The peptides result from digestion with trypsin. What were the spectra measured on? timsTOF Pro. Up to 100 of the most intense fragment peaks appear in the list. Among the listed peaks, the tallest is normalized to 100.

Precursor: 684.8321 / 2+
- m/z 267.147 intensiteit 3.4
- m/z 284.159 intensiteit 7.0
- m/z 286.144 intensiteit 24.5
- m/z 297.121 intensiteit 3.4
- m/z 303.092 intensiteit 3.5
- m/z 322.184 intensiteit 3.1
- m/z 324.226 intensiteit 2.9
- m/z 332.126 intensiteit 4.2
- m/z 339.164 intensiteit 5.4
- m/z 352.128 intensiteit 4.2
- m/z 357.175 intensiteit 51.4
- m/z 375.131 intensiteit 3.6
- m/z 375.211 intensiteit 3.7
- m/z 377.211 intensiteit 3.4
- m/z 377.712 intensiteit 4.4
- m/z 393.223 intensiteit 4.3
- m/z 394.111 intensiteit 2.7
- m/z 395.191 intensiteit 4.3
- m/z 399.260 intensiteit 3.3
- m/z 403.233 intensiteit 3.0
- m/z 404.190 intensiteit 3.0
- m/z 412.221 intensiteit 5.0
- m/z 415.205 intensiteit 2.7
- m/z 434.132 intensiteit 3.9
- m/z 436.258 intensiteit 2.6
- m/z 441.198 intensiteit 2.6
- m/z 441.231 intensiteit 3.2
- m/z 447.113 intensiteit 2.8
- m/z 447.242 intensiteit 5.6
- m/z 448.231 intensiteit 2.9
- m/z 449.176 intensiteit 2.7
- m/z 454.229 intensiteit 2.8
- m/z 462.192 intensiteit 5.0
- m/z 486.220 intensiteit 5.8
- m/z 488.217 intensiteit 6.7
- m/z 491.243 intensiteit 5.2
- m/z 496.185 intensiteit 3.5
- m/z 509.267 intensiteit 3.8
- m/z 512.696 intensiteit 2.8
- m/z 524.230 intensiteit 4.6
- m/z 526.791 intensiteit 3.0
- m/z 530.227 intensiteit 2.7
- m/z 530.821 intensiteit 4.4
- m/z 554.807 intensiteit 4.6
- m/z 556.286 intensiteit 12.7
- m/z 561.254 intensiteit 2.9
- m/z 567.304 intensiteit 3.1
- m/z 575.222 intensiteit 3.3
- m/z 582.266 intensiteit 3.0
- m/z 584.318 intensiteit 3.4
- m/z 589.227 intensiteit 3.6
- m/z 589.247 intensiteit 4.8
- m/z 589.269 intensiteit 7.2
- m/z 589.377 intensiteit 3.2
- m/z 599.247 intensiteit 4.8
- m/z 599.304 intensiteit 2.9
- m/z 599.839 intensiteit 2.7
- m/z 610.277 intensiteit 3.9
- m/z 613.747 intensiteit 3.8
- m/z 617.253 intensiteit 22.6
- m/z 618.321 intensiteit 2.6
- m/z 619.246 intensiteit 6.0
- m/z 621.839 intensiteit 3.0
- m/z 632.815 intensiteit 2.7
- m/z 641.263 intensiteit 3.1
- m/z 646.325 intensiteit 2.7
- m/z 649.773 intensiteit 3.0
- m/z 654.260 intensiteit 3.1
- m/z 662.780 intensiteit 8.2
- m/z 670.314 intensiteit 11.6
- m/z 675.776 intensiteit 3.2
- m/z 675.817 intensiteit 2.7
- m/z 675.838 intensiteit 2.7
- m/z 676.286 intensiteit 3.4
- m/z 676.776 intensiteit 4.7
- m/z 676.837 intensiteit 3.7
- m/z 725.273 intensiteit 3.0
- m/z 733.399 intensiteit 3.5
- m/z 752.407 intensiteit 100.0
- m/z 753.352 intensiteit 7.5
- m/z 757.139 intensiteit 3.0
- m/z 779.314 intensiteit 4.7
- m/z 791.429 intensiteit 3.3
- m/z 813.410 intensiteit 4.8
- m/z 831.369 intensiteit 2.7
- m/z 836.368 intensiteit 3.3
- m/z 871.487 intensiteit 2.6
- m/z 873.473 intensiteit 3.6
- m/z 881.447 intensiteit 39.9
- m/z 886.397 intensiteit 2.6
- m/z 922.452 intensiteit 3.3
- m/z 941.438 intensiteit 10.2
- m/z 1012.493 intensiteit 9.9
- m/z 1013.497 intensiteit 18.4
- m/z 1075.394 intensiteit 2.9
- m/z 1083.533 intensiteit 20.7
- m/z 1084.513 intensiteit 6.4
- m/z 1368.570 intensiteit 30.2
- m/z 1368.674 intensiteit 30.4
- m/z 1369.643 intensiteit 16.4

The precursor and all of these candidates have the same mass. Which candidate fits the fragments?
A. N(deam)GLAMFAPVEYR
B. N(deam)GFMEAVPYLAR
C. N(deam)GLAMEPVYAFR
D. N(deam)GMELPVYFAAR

Candidate C. Matching the b and y ions to the spectrum gives 7 for A, 0 for B, 12 for C and 1 for D.

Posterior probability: 0.98
Assignments: 286.144 [b3], 322.184 [y2], 332.126 [AME internal], 339.164 [b4-H2O], 357.175 [b4], 375.211 [y3-H2O], 393.223 [y3], 441.231 [y7^2+], 488.217 [b5], 556.286 [y4], 599.247 [b6-H2O], 617.253 [b6], 618.321 [y11-H2O^2+], 675.838 [precursor-H2O^2+], 752.407 [y6], 881.447 [y7], 1012.493 [y8], 1083.533 [y9]